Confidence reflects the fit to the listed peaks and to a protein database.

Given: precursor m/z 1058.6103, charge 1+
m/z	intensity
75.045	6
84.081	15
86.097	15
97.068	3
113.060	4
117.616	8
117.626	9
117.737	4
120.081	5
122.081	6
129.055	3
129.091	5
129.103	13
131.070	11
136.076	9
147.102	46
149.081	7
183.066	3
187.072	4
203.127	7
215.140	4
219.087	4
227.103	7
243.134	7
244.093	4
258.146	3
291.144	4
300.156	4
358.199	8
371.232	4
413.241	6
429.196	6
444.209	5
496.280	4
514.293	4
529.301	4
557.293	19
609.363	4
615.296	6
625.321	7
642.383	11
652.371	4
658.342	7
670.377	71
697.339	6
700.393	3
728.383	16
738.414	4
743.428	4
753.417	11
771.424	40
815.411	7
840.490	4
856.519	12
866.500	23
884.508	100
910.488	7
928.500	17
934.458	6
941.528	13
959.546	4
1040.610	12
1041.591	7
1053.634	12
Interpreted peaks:
258.146 → b2
444.209 → b4
557.293 → b5
670.377 → b6
771.424 → b7
884.508 → b8
941.528 → b9
371.232 → y4-H2O
652.371 → b6-H2O
753.417 → b7-H2O
866.500 → b8-H2O
529.301 → a5
642.383 → a6
743.428 → a7
856.519 → a8
1041.591 → p-NH3
187.072 → int. EG
215.140 → int. IT
243.134 → int. EL
300.156 → int. GEL
413.241 → int. GELI
429.196 → int. EGEL
84.081 → immonium K-NH3
86.097 → immonium L/I
Peptide candidates:
1. KEGELITIGV	0.99
Modified residues: none
Calculated mass: 1057.6019 Da
Share of listed intensity explained: 56%
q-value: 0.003
Protein match: Transient receptor potential cation channel subfamily M member 2 (TRPM2, O94759)
Residues: 232-241
Species: Homo sapiens

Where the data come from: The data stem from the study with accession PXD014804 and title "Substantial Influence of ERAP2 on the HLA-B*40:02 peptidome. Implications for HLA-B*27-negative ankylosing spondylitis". The sample analysed here came from Homo sapiens. The sample: strain: HMy2.C1R transfected with HLA-B*40:02; material: B lymphoblastoid cells; extract: HLA class I-bound peptides (W6/32 immunoaffinity, acid elution). These peptides were analyzed without prior protease digestion. Measured on Q Exactive (HCD).